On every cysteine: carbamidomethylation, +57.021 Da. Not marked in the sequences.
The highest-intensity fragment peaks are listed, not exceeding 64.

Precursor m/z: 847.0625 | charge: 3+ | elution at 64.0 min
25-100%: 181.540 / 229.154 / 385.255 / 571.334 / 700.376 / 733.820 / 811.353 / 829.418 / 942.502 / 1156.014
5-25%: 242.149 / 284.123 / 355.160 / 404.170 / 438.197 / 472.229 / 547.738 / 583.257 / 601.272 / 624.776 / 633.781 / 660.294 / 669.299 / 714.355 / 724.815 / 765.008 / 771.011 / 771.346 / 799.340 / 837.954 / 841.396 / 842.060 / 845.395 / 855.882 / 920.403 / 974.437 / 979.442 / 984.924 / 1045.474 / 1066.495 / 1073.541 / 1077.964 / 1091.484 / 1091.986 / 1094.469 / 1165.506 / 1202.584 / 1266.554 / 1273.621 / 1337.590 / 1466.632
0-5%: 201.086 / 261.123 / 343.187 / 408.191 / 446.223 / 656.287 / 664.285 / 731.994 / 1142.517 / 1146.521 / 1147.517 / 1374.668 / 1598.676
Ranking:
* SCRPYFPADATAEMLEEWRPL [high]
Mods: only the fixed ones; Elemental formula: C113H167N29O34S2; Precursor error: -0.6 ppm; Species: Homo sapiens
Assignments: y2 +PL 229.154, y3 +R 385.255, y4 +W 571.334, y5 +E 700.376, y6 +E 829.418, y7 +L 942.502, y8 +M 1073.541, y9 +E 1202.584, y10 +A 1273.621, y11 +T 1374.668, b3 +SCR 404.170, b5 +PY 664.285, b6 +F 811.353, b8 +PA 979.442, b9 +D 1094.469, b9++ 547.738, b10 +A 1165.506, b10++ 583.257, b11 +T 1266.554, b11++ 633.781, b12 +A 1337.590, b12++ 669.299, b13 +E 1466.632, b13++ 733.820, b14++ +M 799.340, b15++ +L 855.882, b16++ +E 920.403, b17++ +E 984.924, b18++ +W 1077.964, b19++ +R 1156.014, y12-H2O++ 714.355, b11-H2O++ 624.776, b12-H2O++ 660.294, b13-H2O++ 724.815, AE internal 201.086, PY internal 261.123, PAD internal 284.123, WR internal 343.187, PADA internal 355.160, PYF internal 408.191, EWR internal 472.229, EEWR internal 601.272

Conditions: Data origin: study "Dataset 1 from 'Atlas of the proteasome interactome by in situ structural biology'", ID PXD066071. Taxonomy: Homo sapiens. Sample conditions: treatment: in situ SDA crosslinking with UV; fraction: SEC fraction 7. Protease for the digest: trypsin. The measurements were made on Orbitrap Eclipse.